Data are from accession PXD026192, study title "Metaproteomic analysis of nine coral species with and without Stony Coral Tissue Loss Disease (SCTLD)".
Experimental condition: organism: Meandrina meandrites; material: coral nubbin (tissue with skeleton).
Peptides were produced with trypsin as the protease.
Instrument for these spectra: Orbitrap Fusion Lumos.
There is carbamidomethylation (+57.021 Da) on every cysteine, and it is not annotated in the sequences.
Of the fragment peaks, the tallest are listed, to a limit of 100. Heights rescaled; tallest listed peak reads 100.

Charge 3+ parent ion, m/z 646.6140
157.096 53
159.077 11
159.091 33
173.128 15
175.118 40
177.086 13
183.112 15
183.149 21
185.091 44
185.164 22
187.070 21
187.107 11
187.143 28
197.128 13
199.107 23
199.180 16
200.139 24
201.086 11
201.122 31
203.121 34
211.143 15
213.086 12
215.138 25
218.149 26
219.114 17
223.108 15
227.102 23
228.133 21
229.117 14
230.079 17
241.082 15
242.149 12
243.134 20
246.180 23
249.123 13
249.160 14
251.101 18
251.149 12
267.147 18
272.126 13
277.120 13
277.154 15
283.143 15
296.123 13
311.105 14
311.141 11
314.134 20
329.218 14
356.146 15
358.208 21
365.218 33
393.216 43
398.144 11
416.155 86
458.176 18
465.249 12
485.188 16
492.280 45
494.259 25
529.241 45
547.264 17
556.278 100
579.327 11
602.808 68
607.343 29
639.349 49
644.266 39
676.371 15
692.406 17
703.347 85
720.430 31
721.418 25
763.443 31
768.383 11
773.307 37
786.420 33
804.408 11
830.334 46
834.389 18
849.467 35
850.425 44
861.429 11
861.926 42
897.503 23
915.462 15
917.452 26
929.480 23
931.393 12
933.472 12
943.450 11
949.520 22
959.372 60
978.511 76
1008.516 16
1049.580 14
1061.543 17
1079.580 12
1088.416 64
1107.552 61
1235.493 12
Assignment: DYHIDEGEEFFYM[Oxidation]VK
P(correct): 99%
Modified residues: oxidation on M13
Theoretical neutral mass: 1936.8189 Da
Precursor mass error: +0.6 ppm
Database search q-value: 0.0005
Observed mass: 1936.820 Da
Residues the ladder does not order: D1-H3, V14-K15
Peak identities: y4 at 556.278 | b3 at 416.155 | y5 at 703.347 | b9 at 1088.416 | b8 at 959.372 | y5-CH4SO at 639.349 | b7 at 830.334 | y4-CH4SO at 492.280 | b4 at 529.241 | y3 at 393.216 | b5 at 644.266 | b6 at 773.307 | y6-CH4SO at 786.420 | y2 at 246.180 | a2 at 251.101 | internal FYM[Oxidation] at 458.176 | y7-CH4SO at 915.462 | y3-CH4SO at 329.218 | b10 at 1235.493 | b3-H2O at 398.144